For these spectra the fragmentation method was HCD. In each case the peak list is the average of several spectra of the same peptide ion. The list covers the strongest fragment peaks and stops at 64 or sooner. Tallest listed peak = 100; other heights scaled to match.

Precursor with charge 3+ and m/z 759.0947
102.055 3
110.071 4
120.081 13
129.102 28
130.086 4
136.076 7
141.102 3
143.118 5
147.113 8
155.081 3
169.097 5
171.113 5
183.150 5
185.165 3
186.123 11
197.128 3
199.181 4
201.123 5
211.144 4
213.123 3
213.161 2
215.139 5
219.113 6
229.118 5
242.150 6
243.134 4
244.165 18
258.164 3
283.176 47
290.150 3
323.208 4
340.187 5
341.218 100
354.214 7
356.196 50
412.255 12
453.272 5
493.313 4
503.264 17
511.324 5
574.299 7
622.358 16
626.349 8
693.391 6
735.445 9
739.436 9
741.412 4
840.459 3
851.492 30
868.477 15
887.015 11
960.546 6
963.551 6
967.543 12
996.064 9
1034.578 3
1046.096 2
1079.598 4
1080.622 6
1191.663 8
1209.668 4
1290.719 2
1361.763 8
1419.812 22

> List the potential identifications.
[+43.0058]-AAVAFAPGKPLEIVEIDVAPPK
Conf.: 99%

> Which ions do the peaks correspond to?
E immonium 102.055 | F immonium 120.081 | y1-18 129.102 | y1-17 130.086 | internal AP-28 141.102 | y1 147.113 | internal PG 155.081 | internal AP 169.097 | y3(2+) 171.113 | internal PL-28 183.150 | internal IV-28 185.165 | internal GK 186.123 | internal VE-28 201.123 | internal PL 211.144 | internal IV 213.161 | internal LE-28 215.139 | internal AF 219.113 | internal VE 229.118 | internal AVA 242.150 | internal LE 243.134 | y2 244.165 | internal PGK 283.176 | internal AFA 290.150 | y3-18 323.208 | internal PLE 340.187 | y3 341.218 | internal APGK 354.214 | b4 356.196 | y4 412.255 | internal PLEI 453.272 | internal PGKPL 493.313 | b5 503.264 | y5 511.324 | b6 574.299 | internal PGKPLE 622.358 | y6 626.349 | y7 739.436 | y16(2+) 851.492 | y8 868.477 | y17(2+) 887.015 | y18(2+) 960.546 | y9 967.543 | y19(2+) 996.064 | y10 1080.622 | y11-18 1191.663 | y11 1209.668 | b13-18 1290.719 | y13 1419.812

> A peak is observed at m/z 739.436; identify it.
Ion y7 is the peak at m/z 739.436: the last 7 residues (IDVAPPK), charge 1+.

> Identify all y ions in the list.
y1, y2, y3, y4, y5, y6, y7, y8, y9, y10, y11, y13, y16, y17, y18 and y19.

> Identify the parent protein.
S-(hydroxymethyl)glutathione dehydrogenase (frmA, P25437), residues 5 to 26.

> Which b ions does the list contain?
b4, b5 and b6.